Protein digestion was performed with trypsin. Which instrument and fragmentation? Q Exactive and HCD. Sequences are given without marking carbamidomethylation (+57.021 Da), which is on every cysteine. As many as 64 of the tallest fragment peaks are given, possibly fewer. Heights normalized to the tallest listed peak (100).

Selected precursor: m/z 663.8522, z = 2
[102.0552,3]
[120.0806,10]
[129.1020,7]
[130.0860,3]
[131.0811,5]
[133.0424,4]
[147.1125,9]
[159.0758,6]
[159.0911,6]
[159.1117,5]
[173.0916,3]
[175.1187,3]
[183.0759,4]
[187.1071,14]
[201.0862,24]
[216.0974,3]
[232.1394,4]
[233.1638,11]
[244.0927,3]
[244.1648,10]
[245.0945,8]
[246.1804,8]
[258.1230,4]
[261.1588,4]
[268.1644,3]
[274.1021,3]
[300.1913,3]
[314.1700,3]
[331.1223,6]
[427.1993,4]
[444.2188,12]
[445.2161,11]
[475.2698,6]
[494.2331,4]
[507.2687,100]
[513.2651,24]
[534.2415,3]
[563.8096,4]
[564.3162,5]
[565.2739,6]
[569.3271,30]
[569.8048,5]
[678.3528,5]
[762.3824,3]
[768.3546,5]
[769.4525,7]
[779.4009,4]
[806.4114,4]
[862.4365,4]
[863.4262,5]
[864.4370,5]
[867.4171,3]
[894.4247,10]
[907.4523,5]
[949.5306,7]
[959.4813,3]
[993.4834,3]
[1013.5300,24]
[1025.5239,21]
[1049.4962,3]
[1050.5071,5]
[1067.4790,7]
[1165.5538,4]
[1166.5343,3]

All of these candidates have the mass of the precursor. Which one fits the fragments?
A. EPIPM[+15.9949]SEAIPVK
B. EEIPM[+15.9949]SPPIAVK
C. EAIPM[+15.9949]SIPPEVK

Choice C, EAIPM[+15.9949]SIPPEVK. Matched b and y ions stand at 2 for A, 2 for B and 8 for C.

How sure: 0.98
Fragment ions: 102.0552 [a1], 129.1020 [y1-H2O], 130.0860 [y1-NH3], 147.1125 [y1], 173.0916 [a2], 183.0759 [b2-H2O], 201.0862 [b2], 245.0945 [int PM[+15.9949]], 246.1804 [y2], 314.1700 [b3], 475.2698 [y9-CH4SO²⁺], 507.2687 [y9²⁺], 563.8096 [y10²⁺], 564.3162 [y10²⁺ isotope], 569.3271 [y5], 949.5306 [y9-CH4SO], 1013.5300 [y9]